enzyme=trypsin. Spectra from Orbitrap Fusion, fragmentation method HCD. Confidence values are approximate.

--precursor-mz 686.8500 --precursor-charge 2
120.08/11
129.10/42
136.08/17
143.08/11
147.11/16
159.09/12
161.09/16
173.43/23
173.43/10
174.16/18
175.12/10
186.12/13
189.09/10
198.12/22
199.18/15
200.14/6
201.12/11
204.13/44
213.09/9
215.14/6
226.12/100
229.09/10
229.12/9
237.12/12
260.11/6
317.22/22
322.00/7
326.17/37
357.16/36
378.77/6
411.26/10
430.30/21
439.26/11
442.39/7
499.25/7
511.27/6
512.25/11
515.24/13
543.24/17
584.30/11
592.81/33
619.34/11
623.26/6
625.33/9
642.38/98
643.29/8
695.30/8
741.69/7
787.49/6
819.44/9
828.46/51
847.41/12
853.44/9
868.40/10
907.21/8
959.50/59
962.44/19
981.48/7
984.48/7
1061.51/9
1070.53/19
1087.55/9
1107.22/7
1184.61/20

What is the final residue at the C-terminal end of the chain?
Lysine (K)

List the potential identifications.
STPQMWPDLIGK, firm, 99%

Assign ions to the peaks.
129.10 y1-H2O, 147.11 y1, 159.09 imm(W), 161.09 a2, 186.12 y2-H2O, 189.09 b2, 204.13 y2, 317.22 y3, 326.17 internal PDL, 357.16 internal PQM, 430.30 y4, 439.26 internal PDLI, 512.25 internal WPDL, 543.24 internal PQMW, 584.30 y10-NH3++, 592.81 y10++, 642.38 y6, 828.46 y7, 959.50 y8, 1070.53 y9-NH3, 1087.55 y9, 1184.61 y10

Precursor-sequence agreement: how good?
A theoretical m/z of 686.8501 puts the error at -0.2 ppm.

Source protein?
Beta-galactosidase (BVRB_3g065740, A0A0J8FG96, Beta vulgaris), residues 42 to 53.